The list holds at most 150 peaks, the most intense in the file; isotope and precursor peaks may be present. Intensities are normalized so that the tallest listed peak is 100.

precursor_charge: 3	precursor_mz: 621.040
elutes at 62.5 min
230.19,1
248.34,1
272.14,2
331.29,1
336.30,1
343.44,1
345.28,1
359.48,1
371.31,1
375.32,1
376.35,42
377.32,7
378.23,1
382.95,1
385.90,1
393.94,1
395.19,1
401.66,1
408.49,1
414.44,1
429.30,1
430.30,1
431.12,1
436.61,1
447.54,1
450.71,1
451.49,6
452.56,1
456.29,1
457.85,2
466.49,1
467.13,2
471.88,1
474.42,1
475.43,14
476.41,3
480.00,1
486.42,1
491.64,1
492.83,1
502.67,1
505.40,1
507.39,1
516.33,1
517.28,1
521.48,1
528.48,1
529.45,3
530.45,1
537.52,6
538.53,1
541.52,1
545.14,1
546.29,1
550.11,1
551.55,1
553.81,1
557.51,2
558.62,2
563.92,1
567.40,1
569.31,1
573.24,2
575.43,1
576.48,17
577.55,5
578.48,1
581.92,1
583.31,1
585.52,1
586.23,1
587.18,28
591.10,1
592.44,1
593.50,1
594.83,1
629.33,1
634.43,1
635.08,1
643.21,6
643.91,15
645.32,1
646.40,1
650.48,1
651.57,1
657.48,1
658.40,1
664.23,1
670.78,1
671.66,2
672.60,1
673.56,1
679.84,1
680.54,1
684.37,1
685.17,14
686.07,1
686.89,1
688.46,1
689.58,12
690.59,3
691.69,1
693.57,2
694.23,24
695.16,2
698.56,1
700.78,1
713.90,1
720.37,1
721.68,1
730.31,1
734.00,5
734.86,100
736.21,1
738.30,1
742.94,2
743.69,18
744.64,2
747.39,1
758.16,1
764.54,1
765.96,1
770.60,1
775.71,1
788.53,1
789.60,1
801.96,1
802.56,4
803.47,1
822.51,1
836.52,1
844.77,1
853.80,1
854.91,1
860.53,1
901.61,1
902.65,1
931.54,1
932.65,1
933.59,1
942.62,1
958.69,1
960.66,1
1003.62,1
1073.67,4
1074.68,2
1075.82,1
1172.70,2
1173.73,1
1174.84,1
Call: (tmt)-SIVSGEVGDVITVK(tmt)
Estimated probability: 99%
Mods: a TMT 6/10/11-plex tag on the N-terminus and a TMT 6/10/11-plex tag on K14
Formula: C77[13C]8H147N17[15N]2O26
Calculated mass: 1860.0974 Da
Backbone bonds with an ion: 8 of 13
Protein's organism: Pelagomonas calceolata
Precursor neutral mass: 1860.098 Da
Peak assignments: 376.35 is y1 | 377.32 is y1 13C | 451.49 is b7²⁺ | 475.43 is y2 | 476.41 is y2 13C | 529.45 is b3 | 530.45 is b3 13C | 537.52 is b9²⁺ | 576.48 is y3 | 577.55 is y3 13C | 587.18 is b10²⁺ | 685.17 is b12-H2O²⁺ | 689.58 is y4 | 690.59 is y4 13C | 694.23 is b12²⁺ | 734.86 is b13-H2O²⁺ | 743.69 is b13²⁺ | 802.56 is b6 | 803.47 is b6 13C | 1073.67 is b9 | 1074.68 is b9 13C

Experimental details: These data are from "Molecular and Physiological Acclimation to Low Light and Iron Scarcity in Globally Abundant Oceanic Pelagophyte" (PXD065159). Sampled organism(s): Pelagomonas calceolata. Sample conditions: strain: CCMP1756; material: cells; medium: Aquil synthetic seawater; mixed conditions: iron replete, deplete and resupply at high and low light, day and night, plus pooled reference; fraction: 10. Digested with trypsin. Peptides were fragmented with CID and the spectra were recorded on LTQ Orbitrap Velos. Fragment masses are of low resolution, good to about 0.5 m/z.